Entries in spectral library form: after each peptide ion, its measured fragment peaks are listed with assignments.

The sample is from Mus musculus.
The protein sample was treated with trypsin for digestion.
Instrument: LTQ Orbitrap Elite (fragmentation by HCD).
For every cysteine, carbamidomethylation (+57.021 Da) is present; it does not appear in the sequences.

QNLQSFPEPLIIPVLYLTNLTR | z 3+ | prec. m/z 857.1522
120.081 / 12 Imm-F
129.102 / 11
136.075 / 10 Imm-Y
159.092 / 4
169.133 / 13 PV-28 internal
175.118 / 7 y1
178.289 / 22
183.149 / 9 PL-28 internal
197.128 / 14 PV internal
199.181 / 5 LI-28 internal
201.123 / 6
211.143 / 10 PL internal
215.139 / 4 LT internal
227.102 / 6 PE internal
227.175 / 4 LI internal
228.135 / 4 NL internal
229.118 / 3
242.149 / 4 LQ internal
243.109 / 3 b2
310.213 / 10 IPV internal
324.156 / 4 PEP internal
324.229 / 7 PLI internal
356.193 / 4 b3
437.241 / 4 PEPL internal
473.283 / 3
484.245 / 4 b4
503.294 / 5 y4
521.255 / 16
550.324 / 5 PEPLI internal
572.293 / 5
577.800 / 6
595.351 / 15 y10^2+
604.339 / 13 y5
634.842 / 4
683.315 / 3
700.351 / 5 b6-18
701.335 / 5
717.425 / 14 y6
718.356 / 9 b6
788.901 / 6
839.454 / 3
880.488 / 22 y7
899.476 / 3
925.488 / 3
926.448 / 7 b8-18
944.451 / 17 b8
973.510 / 4
993.572 / 22 y8
1045.552 / 3
1051.562 / 4
1092.623 / 7
1136.592 / 5
1137.571 / 6 b10-17
1154.586 / 17 b10
1167.120 / 4
1172.658 / 3 y10-17
1189.694 / 100 y10
1267.671 / 5 b11
1268.669 / 6 b11 M+1
1302.789 / 10 y11
1303.770 / 5
1380.752 / 4 b12
1381.731 / 3
1415.870 / 3 y12
Reliability: high, 99%

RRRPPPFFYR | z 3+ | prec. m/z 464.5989
120.081 / 13 Imm-F
129.102 / 85
130.086 / 9
136.076 / 78 Imm-Y
141.102 / 6
147.113 / 15
155.081 / 6
157.133 / 5
159.092 / 8
166.050 / 11
169.133 / 5
175.119 / 23 y1
178.290 / 11
183.076 / 21
193.097 / 10
200.103 / 27
200.139 / 14
214.149 / 9
232.112 / 7
235.160 / 6 b3^2+
244.166 / 6
274.665 / 5
275.208 / 17
346.246 / 14
352.133 / 8
384.705 / 5
413.715 / 5 y6^2+
417.283 / 38
423.170 / 7
444.917 / 16
450.592 / 40
453.248 / 11
456.259 / 8
458.924 / 100 prec-17^3+
462.242 / 8 y7^2+
488.266 / 8
494.209 / 6
528.751 / 5
540.293 / 5 y8^2+
545.302 / 4
548.323 / 33
570.302 / 11
576.318 / 6
609.336 / 5 b9^2+
618.341 / 10 y9^2+
629.338 / 5
632.323 / 5 y4
639.320 / 8
657.336 / 12
658.350 / 5
659.345 / 5
668.287 / 5
681.335 / 6
711.387 / 11
729.378 / 11 y5
731.373 / 5
740.371 / 14
758.382 / 19
768.407 / 45
869.415 / 7
899.451 / 17
923.477 / 11 y7
946.443 / 10
1145.538 / 7
Reliability: high, 99%

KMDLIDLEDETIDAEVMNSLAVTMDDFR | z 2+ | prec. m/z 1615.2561
129.103 / 7
148.007 / 5
175.119 / 20 y1
178.288 / 100
181.367 / 6
197.165 / 7
245.707 / 6
295.780 / 7
322.188 / 77 y2
323.187 / 9
328.854 / 7
357.158 / 8 b3-18
375.171 / 10 b3
437.214 / 30 y3
488.247 / 10 b4
548.579 / 8
552.242 / 12 y4
573.344 / 13 a5
601.339 / 30 b5
683.279 / 17 y5
699.359 / 10
716.363 / 30 b6
784.328 / 55 y6
829.448 / 18 b7
878.353 / 8
883.390 / 22 y7
884.409 / 11
954.428 / 28 y8
958.489 / 18 b8
1067.530 / 12 y9
1073.514 / 29 b9
1154.560 / 22 y10
1268.588 / 10 y11
1269.594 / 13 y11 M+1
1303.618 / 9 b11
1304.630 / 10 b11 M+1
1399.627 / 20 y12
1416.663 / 11
1417.775 / 9
1420.408 / 9
1498.690 / 21 y13
1531.727 / 17 b13
1557.850 / 15
1606.290 / 13
1606.769 / 27
1627.729 / 11 y14
1628.789 / 12
1698.780 / 23 y15
1699.752 / 11
1813.800 / 21 y16
1814.837 / 12
Reliability: high, 99%

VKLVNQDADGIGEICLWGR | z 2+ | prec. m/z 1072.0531
129.102 / 52
175.118 / 15 y1
178.272 / 4
178.291 / 38
183.148 / 7
185.164 / 8 LV-28 internal
213.158 / 4 LV internal
228.170 / 39 b2
232.140 / 28 y2
243.107 / 4 NQ internal
252.170 / 7
256.167 / 4
270.180 / 28
287.134 / 4
323.243 / 17 b3-18
341.254 / 43 b3
342.176 / 4 VNQ internal
358.136 / 5 NQD internal
369.249 / 47
412.329 / 8 a4
418.219 / 24 y3
438.272 / 5
440.323 / 14 b4
466.267 / 5
483.291 / 4
509.345 / 6
531.303 / 13 y4
537.340 / 5 b5-17
544.201 / 4
554.364 / 5 b5
570.286 / 4
665.396 / 5 b6-17
682.422 / 4 b6
691.333 / 23 y5
797.447 / 14 b7
804.417 / 20 y6
868.490 / 5 b8
884.435 / 5
933.456 / 8 y7
966.487 / 5 b9-17
983.513 / 15 b9
990.481 / 75 y8
1022.516 / 12 y18^2+
1040.553 / 4
1054.564 / 4
1062.599 / 4
1063.052 / 8 prec-18^2+
1063.545 / 18 prec-17^2+
1103.568 / 13 y9
1153.625 / 8 b11
1160.290 / 4
1160.586 / 100 y10
1257.603 / 4 y11-18
1275.612 / 33 y11
1346.647 / 54 y12
1444.660 / 4 y13-17
1461.676 / 42 y13
1572.710 / 12 y14-17
1589.728 / 23 y14
1669.755 / 4
1686.743 / 10 y15-17
1703.774 / 56 y15
1802.843 / 25 y16
1915.921 / 14 y17
Reliability: high, 99%

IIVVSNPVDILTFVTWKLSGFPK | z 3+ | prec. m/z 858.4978
120.081 / 44 Imm-F
129.102 / 39 y1-18
136.076 / 26
147.113 / 13 y1
159.092 / 12 Imm-W
171.149 / 19
173.128 / 13
178.283 / 67
185.165 / 13
187.144 / 85
197.128 / 12
199.144 / 15
199.180 / 95 a2
201.123 / 19
213.159 / 14
215.139 / 47
227.175 / 100 b2
244.166 / 31 y2
298.176 / 23
312.156 / 24 PVD internal
316.187 / 22
326.244 / 46 b3
425.238 / 13 PVDI internal
426.197 / 11 NPVD internal
626.314 / 15
628.326 / 12
644.328 / 12
648.366 / 14 y6
650.368 / 12
740.401 / 11
830.456 / 33
837.440 / 17
914.989 / 13
915.501 / 29
939.515 / 11
962.530 / 11 y8
966.032 / 29 y17-17^2+
971.528 / 17
974.549 / 58 y17^2+
1007.542 / 15
1010.547 / 13
1023.546 / 29
1031.554 / 19 y18^2+
1038.541 / 12
1042.555 / 14
1063.581 / 18 y9
1064.590 / 19 y9 M+1
1073.081 / 49
1075.082 / 31 y19^2+
1075.586 / 45 y19^2+ M+1
1124.613 / 26 y20^2+
1130.114 / 15
1135.601 / 13
1162.651 / 20 y10
1167.630 / 11
1168.630 / 11
1171.635 / 13
1174.148 / 18 y21^2+
1174.650 / 40 y21^2+ M+1
1180.144 / 32
1199.634 / 18
1309.724 / 19 y11
1410.776 / 24 y12
1523.859 / 23 y13
Reliability: high, 99%

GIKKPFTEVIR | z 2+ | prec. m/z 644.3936
129.102 / 87
129.112 / 1 Imm-R
129.118 / 1
130.086 / 2
136.075 / 1
143.117 / 9 a2
147.112 / 4
158.092 / 1 y1-17
171.112 / 2 b2
173.127 / 1
175.119 / 9 y1
178.272 / 2
178.291 / 10
197.128 / 2
200.139 / 1
214.154 / 2
222.159 / 1
240.170 / 2
242.150 / 2
245.128 / 2 PF internal
246.155 / 3
257.197 / 15 KK internal
288.204 / 1 y2
299.206 / 1 b3
387.272 / 2 y3
427.303 / 2 b4
431.245 / 2 y7^2+
457.206 / 1
475.220 / 3 PFTE internal
486.292 / 1 y8-18^2+
495.294 / 4 y8^2+
522.766 / 1
552.751 / 1
559.339 / 3 y9^2+
574.283 / 2 PFTEV internal
611.681 / 1
617.368 / 2 y5
627.322 / 1
634.862 / 2
635.361 / 4
706.344 / 2
757.841 / 2
764.432 / 4 y6
817.449 / 2
829.460 / 1
835.398 / 3
844.451 / 3 y7-17
857.906 / 3
861.482 / 100 y7
971.521 / 1
989.577 / 16 y8
1028.481 / 1
1042.504 / 2
1073.541 / 3
1117.671 / 4 y9
Reliability: high, 99%